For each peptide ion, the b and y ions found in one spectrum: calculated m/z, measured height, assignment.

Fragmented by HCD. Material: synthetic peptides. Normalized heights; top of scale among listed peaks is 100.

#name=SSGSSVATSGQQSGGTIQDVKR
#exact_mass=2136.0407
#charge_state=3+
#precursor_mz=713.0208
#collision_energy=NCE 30
MZ|Relative|ion
175.07|15|b2
175.12|8|y1
232.09|6|b3
303.21|4|y2
319.12|8|b4
402.28|8|y3
406.16|4|b5
458.76|1|y8++
487.27|2|y9++
505.23|4|b6
517.31|5|y4
530.79|4|y10++
576.26|2|b7
594.82|4|y11++
645.37|8|y5
658.85|2|y12++
687.36|16|y13++
730.88|30|y14++
758.45|5|y6
781.40|47|y15++
816.92|100|y16++
859.50|3|y7
866.45|29|y17++
909.97|27|y18++
916.52|4|y8
953.48|8|y19++
973.54|17|y9
982.00|21|y20++
1060.57|19|y10
1188.63|8|y11
1373.71|3|y13

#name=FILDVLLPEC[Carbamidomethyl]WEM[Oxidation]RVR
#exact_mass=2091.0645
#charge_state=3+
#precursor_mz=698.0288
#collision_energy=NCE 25
MZ|Relative|ion
175.12|3|y1
261.16|21|b2
374.24|3|b3
489.27|3|b4
588.34|4|b5
639.79|12|y9++
696.33|13|y10++
701.42|1|b6
752.87|28|y11++
802.41|15|y12++
814.51|1|b7
859.92|34|y13++
916.46|100|y14++
973.01|3|y15++

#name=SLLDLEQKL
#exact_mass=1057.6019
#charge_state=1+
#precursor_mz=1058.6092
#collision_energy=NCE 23
MZ|Relative|ion
388.26|49|y3
429.23|24|b4
517.30|38|y4
542.32|26|b5
630.38|45|y5
671.36|70|b6
745.41|30|y6
799.42|89|b7
927.51|100|b8

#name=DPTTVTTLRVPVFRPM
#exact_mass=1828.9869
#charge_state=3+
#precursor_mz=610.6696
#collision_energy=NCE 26
MZ|Relative|ion
150.06|26|y1
213.09|18|b2
247.11|4|y2
314.13|20|b3
373.70|9|y6++
403.21|2|y3
415.18|8|b4
493.27|10|b9++
501.29|4|y8++
514.25|6|b5
542.80|13|b10++
550.28|2|y4
557.83|5|y9++
608.36|22|y10++
615.30|3|b6
640.86|3|b12++
649.35|2|y5
658.88|100|y11++
708.41|84|y12++
746.40|18|y6
758.94|82|y13++
809.46|53|y14++
1084.60|2|b10

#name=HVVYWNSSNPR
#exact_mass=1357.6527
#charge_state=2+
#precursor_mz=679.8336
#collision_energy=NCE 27
MZ|Relative|ion
237.13|71|b2
336.20|18|b3
499.27|8|b4
674.32|10|y6
860.40|17|y7
1023.46|40|y8
1122.53|100|y9
1221.60|12|y10

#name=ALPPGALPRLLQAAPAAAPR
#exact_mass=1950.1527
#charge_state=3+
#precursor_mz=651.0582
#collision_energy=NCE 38
MZ|Relative|ion
175.12|3|y1
185.13|3|b2
272.17|4|y2
282.18|1|b3
291.67|9|y6++
327.19|1|y7++
343.21|2|y3
414.25|4|y4
436.26|2|b5
485.28|6|y5
582.34|31|y6
653.37|5|y7
666.40|17|y13++
722.94|5|y14++
724.41|6|y8
758.46|8|y15++
786.97|43|y16++
835.50|100|y17++
852.47|4|y9
884.02|13|y18++
965.55|2|y10
1078.64|3|y11

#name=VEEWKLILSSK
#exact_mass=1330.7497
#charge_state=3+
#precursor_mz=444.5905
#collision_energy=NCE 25
MZ|Relative|ion
147.11|6|y1
217.63|1|y4++
229.12|30|b2
234.14|5|y2
274.18|1|y5++
321.18|14|y3
330.72|1|y6++
358.16|5|b3
393.21|2|b6++
394.77|3|y7++
434.26|28|y4
449.76|1|b7++
487.81|26|y8++
544.24|3|b4
547.34|20|y5
552.33|43|y9++
616.85|100|y10++
660.43|21|y6
672.34|3|b5
785.42|7|b6
788.52|8|y7
898.50|3|b7
974.60|4|y8